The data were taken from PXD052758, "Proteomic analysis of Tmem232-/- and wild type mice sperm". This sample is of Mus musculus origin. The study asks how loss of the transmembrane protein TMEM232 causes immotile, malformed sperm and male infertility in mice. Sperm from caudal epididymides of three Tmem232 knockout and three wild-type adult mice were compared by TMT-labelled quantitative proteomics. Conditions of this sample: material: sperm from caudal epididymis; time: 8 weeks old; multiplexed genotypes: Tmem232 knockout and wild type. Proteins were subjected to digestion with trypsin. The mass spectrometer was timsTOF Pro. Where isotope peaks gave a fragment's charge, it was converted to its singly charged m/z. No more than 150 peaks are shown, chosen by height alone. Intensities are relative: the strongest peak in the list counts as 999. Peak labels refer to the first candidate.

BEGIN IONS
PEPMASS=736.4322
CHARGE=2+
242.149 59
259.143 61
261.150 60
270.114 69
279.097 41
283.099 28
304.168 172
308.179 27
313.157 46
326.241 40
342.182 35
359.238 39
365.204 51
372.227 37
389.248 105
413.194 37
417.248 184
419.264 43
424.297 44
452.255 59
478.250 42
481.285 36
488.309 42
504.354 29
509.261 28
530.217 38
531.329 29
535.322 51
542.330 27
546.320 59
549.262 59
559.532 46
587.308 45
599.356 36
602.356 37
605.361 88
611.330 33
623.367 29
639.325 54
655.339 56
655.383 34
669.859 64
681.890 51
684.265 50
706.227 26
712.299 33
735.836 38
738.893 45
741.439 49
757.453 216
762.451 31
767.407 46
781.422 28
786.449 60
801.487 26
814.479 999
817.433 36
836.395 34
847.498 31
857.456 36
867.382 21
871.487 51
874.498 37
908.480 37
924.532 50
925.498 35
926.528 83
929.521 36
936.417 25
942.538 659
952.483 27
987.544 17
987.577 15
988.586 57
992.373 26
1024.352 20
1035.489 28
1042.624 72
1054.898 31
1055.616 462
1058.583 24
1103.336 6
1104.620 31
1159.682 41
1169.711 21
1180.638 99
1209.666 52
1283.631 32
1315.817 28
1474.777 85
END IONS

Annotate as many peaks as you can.
757.45 y6 | 814.48 y7 | 304.17 b3 | 417.25 b4 | 942.54 b9 | 1055.62 b10 | 924.53 b9-H2O | 925.50 b9-NH3 | 242.15 IQ internal

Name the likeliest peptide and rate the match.
GVFIIQGNLLEIR
Match probability: 99%
Other possibilities: -